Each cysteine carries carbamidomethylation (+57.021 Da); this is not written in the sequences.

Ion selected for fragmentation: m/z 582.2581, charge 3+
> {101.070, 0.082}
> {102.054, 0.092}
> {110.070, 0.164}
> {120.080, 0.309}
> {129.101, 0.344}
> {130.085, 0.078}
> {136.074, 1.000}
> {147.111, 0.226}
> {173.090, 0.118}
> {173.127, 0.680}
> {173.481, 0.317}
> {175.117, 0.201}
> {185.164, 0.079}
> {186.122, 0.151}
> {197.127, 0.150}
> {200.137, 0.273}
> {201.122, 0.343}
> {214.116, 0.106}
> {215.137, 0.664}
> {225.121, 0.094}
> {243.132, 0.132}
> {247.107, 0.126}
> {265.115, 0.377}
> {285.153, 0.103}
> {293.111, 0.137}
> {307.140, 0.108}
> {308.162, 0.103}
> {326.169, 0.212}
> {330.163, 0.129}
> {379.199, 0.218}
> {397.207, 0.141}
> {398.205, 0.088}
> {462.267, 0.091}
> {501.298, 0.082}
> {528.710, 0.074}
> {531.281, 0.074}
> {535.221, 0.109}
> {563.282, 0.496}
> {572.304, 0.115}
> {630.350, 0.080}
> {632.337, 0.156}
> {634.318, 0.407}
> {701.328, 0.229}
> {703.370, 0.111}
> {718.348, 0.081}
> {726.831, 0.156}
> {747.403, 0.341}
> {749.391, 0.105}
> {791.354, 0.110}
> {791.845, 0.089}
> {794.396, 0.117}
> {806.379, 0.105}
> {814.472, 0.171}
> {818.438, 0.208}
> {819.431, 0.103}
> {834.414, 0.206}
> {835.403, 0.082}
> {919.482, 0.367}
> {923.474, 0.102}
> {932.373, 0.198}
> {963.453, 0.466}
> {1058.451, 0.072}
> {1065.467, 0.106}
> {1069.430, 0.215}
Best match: YENVAVHGYEEFCK
Certainty: 0.90
Molecular formula: C78H109N19O25S
Theoretical neutral mass: 1743.7563 Da
Matched intensity: 29%
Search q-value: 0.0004
Source protein: Thioredoxin domain-containing protein 17 (ROHU_034209, A0A498LEU3)
Observed mass: 1743.752 Da
Labelled peaks:
102.05 immonium E
110.07 immonium H
120.08 immonium F
129.10 y1-18
130.09 y1-17
136.07 immonium Y
147.11 y1
265.12 a2
285.15 int(NVA)
293.11 b2
307.14 y2
535.22 y8(2+)
726.83 y12(2+)
791.35 y13(2+)
932.37 y7
1069.43 y8
Further peaks fit a co-eluting peptide: EITALAPSTMK [z=2] - b2 243.13, y3 379.20, y5 563.28, y6 634.32, y7 747.40, y8 818.44, y9 919.48

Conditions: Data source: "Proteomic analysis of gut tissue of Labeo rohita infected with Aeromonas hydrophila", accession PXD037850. Organism of origin: Labeo rohita. Conditions of this sample: material: intestine tissue; treatment: vehicle (PBS injection); time: 48 hours post infection. Enzyme: trypsin. The spectra come from Orbitrap Fusion, and fragmentation was by HCD.